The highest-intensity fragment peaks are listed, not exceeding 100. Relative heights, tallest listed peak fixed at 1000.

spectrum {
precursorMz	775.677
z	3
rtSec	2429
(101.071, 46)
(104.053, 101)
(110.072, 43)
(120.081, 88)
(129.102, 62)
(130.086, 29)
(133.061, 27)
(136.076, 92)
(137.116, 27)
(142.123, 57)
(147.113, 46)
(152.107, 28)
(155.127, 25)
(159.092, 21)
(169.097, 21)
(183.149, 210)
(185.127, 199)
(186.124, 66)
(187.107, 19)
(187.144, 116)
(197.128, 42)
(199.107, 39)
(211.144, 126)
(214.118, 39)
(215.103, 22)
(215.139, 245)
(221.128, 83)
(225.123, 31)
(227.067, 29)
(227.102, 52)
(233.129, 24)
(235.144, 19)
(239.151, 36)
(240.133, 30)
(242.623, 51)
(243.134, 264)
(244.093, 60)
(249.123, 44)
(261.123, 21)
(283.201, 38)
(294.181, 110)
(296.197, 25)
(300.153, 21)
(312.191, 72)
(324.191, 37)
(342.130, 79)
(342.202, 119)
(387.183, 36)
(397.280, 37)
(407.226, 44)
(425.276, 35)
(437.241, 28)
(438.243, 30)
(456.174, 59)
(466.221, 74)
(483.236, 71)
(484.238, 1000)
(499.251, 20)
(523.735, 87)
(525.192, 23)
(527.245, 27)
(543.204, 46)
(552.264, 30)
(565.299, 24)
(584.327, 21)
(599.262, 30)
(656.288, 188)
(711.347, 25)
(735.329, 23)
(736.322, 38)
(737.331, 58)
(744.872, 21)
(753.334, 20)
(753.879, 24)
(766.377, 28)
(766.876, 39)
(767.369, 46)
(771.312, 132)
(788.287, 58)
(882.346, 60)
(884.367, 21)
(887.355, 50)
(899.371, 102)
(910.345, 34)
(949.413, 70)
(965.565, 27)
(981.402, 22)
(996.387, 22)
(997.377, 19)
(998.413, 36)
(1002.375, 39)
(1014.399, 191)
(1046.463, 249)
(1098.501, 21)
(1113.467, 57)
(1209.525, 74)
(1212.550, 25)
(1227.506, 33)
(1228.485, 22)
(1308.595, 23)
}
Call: LTPLPEDNSMNVDQDGDPSDR[Label:13C(6)15N(4)] (0.99)
PTMs: a heavy SILAC label on R21; Calculated monoisotopic mass: 2324.0102 Da; Cleavages seen: 14 of 20; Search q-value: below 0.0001; Protein match: DNA-dependent protein kinase catalytic subunit (PRKDC, P78527); Protein positions: 3197-3217; Measured neutral mass: 2324.009 Da; Residues the ladder does not order: L1-T2, P5-M10
Assigned peaks: 101.071 (Imm-Q), 104.053 (Imm-M), 183.149 (PL-28 internal), 185.127 (y1), 186.124 (NV-28 internal), 187.107 (VD-28 internal), 187.144 (a2), 197.128 (b2-18), 199.107 (TP internal), 211.144 (PL internal), 214.118 (NV internal), 215.103 (VD internal), 215.139 (b2), 227.102 (PE internal), 242.623 (y4^2), 244.093 (DQ internal), 294.181 (b3-18), 300.153 (y2), 312.191 (b3), 342.130 (PED internal), 387.183 (y3), 397.280 (a4), 425.276 (b4), 437.241 (PLPE internal), 456.174 (PEDN internal), 484.238 (y4), 543.204 (PEDNS internal), 552.264 (PLPED internal), 599.262 (y5), 656.288 (y6), 771.312 (y7), 882.346 (y8-17), 899.371 (y8), 996.387 (y9-18), 997.377 (y9-17), 998.413 (y18-18^2), 1014.399 (y9), 1098.501 (b10), 1113.467 (y10), 1212.550 (b11), 1227.506 (y11)

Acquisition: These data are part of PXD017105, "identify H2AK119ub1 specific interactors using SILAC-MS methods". The sample derives from Homo sapiens. Recorded for this sample: strain: HEK293T; material: nuclear extract pull-down; extract: mononucleosome pull-down, in-gel digest; bait: H2AK119ub1 mononucleosome and unmodified H2A mononucleosome mixed. For digestion, trypsin was used. The spectra come from Q Exactive, and fragmentation was by HCD.